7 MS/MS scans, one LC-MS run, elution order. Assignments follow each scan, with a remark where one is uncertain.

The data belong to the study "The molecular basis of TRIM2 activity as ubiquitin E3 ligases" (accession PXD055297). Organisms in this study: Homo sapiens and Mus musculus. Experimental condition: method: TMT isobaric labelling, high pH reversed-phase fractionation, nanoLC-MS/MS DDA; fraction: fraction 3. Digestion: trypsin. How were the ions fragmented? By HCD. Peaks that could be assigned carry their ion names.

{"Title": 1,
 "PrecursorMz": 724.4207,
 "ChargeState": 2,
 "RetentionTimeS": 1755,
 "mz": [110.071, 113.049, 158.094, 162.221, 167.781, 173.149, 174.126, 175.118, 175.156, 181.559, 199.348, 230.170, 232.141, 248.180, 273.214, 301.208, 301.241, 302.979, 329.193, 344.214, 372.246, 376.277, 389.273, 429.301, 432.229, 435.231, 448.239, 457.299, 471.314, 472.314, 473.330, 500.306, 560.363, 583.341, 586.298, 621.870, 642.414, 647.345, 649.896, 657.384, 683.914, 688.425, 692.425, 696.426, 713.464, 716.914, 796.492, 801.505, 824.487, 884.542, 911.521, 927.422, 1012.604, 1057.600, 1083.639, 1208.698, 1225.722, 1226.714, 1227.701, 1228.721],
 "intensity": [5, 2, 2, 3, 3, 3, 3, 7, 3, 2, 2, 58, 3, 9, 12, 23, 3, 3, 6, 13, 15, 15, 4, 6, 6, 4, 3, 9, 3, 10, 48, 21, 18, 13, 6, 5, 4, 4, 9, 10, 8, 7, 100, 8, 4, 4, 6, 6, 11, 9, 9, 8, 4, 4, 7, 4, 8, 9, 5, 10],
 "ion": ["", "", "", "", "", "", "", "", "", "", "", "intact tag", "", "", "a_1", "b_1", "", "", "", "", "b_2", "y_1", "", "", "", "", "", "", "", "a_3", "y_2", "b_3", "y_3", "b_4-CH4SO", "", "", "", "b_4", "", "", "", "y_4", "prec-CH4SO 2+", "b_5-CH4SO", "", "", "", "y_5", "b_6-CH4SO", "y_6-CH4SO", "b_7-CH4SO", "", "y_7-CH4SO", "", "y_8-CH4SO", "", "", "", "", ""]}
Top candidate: [+229.1629]-AAQM[+15.9949]LQSPK[+229.1629] (confident, 99%)
Chemical formula: C57[13C]8H112N14[15N]2O18S
Protein: U3 small nucleolar RNA-associated protein 25 homolog (Utp25, Q8BTT6)
Protein positions: 754-762
Residues whose order the peaks leave open: none

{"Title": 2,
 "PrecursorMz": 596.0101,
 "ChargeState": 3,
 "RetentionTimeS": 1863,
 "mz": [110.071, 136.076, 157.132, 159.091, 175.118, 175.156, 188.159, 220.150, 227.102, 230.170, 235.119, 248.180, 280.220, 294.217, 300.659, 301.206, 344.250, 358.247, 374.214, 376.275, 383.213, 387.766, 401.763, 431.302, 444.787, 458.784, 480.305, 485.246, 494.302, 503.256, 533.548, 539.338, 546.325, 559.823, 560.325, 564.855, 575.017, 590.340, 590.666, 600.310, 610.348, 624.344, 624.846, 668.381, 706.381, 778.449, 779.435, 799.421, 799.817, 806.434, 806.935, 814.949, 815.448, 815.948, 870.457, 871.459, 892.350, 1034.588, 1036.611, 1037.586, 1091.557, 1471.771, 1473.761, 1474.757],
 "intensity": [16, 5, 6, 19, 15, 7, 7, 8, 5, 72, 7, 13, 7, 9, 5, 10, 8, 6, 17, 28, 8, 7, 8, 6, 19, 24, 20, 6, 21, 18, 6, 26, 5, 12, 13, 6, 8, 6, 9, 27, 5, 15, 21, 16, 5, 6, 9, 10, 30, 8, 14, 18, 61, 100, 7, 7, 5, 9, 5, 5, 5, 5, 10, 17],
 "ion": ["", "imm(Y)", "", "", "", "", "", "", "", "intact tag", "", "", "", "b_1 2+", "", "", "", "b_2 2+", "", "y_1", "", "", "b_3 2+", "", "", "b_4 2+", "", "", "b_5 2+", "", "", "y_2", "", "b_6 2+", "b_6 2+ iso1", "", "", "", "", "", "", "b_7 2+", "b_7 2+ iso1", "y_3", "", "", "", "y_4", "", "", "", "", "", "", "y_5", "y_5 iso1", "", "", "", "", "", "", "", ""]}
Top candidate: [+229.1629]-K[+229.1629]QSNAMEYK[+229.1629] (confident, 99%)
Chemical formula: C70[13C]12H135N16[15N]3O22S
Protein: Calnexin (Canx, P35564)
Protein positions: 508-516
Residues whose order the peaks leave open: none

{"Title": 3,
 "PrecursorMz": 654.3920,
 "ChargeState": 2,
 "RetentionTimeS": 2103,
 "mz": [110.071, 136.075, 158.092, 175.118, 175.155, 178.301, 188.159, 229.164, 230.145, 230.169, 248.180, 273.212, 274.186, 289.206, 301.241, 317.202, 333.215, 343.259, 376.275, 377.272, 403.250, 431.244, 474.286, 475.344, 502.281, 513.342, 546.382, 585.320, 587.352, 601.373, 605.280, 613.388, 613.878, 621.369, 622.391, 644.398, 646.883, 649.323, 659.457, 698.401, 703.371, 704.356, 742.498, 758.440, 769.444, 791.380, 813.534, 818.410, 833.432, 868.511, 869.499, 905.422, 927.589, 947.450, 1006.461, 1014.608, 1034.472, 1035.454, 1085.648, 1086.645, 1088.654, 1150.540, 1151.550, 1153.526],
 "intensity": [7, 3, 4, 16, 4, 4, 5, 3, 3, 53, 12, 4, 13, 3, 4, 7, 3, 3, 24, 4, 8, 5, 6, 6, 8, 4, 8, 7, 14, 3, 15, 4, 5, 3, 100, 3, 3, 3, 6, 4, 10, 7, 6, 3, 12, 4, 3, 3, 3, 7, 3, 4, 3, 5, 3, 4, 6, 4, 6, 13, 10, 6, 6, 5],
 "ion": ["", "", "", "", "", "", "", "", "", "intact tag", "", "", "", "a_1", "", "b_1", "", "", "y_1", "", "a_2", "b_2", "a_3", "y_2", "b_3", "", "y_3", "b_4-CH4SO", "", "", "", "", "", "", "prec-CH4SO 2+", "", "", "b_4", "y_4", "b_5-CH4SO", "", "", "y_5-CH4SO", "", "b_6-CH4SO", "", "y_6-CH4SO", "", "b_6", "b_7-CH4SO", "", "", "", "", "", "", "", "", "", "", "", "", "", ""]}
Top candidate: [+229.1629]-SNAM[+15.9949]LAVK[+229.1629] (confident, 99%)
Chemical formula: C51[13C]8H104N12[15N]2O16S
Residues whose order the peaks leave open: none

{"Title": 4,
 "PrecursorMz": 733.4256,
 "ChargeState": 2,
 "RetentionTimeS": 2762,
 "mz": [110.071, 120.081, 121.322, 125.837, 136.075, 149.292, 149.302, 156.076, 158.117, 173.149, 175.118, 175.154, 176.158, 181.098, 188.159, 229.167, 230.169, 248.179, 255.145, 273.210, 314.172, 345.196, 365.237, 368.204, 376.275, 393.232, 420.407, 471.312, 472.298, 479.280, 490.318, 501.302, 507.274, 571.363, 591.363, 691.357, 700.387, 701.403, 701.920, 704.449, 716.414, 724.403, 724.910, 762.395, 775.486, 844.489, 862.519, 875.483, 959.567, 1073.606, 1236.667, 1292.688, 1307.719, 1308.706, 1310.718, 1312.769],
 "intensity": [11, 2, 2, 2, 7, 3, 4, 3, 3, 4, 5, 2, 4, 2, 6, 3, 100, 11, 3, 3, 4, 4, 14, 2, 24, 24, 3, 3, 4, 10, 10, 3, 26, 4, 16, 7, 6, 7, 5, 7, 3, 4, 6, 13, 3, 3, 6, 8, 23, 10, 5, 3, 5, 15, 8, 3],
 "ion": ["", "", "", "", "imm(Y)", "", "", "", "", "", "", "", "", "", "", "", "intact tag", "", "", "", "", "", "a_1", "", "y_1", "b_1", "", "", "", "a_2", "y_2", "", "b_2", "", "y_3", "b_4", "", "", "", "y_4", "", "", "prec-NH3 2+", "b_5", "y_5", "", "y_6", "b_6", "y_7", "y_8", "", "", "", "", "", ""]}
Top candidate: [+229.1629]-YNPSALTNK[+229.1629] (confident, 99%)
Chemical formula: C60[13C]8H110N14[15N]2O19
Protein: Intraflagellar transport protein 88 homolog (Ift88, Q61371)
Protein positions: 482-490
Residues whose order the peaks leave open: none

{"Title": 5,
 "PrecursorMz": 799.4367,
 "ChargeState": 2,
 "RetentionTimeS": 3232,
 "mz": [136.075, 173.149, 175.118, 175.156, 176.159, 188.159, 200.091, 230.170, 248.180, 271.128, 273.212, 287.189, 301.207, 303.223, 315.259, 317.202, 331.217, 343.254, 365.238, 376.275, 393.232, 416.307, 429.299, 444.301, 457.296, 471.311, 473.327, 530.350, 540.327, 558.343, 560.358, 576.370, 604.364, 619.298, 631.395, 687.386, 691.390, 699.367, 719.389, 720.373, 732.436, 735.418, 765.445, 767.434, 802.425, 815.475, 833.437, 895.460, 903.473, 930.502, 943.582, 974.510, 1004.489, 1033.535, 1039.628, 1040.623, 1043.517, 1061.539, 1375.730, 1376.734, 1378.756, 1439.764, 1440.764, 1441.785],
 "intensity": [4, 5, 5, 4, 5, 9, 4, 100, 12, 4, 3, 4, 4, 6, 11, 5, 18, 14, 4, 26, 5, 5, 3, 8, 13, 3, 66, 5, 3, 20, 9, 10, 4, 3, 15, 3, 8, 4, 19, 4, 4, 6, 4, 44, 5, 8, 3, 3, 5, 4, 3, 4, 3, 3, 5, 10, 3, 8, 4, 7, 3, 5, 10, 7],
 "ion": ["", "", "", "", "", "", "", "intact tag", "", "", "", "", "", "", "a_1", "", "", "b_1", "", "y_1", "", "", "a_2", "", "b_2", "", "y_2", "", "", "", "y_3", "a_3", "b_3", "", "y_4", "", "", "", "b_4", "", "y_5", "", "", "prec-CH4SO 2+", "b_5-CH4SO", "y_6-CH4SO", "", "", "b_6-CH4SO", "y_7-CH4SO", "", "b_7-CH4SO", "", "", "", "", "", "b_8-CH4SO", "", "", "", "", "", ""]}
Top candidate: [+229.1629]-LNFDM[+15.9949]TASPK[+229.1629] (confident, 99%)
Chemical formula: C65[13C]8H118N14[15N]2O21S
Residues whose order the peaks leave open: none

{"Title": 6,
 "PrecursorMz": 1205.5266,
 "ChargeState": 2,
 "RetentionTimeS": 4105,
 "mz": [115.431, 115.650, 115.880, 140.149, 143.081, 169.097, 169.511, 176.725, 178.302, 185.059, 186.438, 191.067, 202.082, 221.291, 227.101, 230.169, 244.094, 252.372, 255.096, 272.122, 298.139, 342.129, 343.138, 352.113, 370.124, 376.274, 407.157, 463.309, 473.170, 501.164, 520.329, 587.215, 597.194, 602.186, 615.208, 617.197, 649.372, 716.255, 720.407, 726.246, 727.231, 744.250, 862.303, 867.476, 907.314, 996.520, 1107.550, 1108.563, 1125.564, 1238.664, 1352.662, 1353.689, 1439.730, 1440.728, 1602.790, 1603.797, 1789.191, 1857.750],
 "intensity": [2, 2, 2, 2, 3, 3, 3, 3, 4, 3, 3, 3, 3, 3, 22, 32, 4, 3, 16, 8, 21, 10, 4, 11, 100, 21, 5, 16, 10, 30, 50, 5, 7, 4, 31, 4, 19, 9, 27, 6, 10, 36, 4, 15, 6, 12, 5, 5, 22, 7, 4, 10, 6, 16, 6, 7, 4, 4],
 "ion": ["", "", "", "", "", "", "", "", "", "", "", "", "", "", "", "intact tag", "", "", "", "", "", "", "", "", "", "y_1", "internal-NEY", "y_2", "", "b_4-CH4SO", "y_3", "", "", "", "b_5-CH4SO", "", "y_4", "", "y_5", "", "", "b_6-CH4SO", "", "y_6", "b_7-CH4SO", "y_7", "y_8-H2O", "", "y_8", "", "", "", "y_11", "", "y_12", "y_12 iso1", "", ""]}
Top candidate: [+42.0106]-MEDM[+15.9949]NEYSNIEEFAEGSK[+229.1629] (possible, 55%); else [+42.0106]-M[+15.9949]EDMNEYSNIEEFAEGSK[+229.1629] (unlikely, 30%)
Too few site-determining ions to place the modification firmly.

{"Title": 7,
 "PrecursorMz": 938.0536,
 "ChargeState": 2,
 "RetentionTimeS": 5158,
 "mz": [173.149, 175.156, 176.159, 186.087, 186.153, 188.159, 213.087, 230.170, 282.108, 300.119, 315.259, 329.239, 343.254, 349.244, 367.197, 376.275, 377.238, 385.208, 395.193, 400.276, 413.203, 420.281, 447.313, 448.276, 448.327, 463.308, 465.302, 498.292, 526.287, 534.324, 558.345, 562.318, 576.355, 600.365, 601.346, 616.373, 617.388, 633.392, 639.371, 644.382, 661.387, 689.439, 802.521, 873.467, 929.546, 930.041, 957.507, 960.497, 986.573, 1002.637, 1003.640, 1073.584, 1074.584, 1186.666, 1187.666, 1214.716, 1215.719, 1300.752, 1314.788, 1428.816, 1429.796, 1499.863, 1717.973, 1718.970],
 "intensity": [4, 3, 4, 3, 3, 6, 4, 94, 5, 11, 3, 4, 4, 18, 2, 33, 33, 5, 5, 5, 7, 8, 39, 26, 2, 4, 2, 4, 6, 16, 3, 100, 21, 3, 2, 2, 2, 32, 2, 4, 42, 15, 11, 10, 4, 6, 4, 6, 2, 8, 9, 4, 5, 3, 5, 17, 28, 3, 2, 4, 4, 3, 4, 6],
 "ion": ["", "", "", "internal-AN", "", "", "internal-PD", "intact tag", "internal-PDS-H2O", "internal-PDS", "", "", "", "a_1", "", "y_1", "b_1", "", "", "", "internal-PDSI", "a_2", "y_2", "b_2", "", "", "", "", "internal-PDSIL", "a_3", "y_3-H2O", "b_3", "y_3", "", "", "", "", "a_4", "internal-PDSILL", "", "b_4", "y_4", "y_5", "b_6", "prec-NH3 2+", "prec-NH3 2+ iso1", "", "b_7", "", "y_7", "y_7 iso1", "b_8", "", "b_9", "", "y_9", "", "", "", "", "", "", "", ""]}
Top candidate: [+229.1629]-FANVPDSILLEAK[+229.1629] (confident, 99%)
Chemical formula: C81[13C]8H145N17[15N]2O24
Protein: Pogo transposable element with ZNF domain (Pogz, Q8BZH4)
Protein positions: 1179-1191
Residues whose order the peaks leave open: P5-D6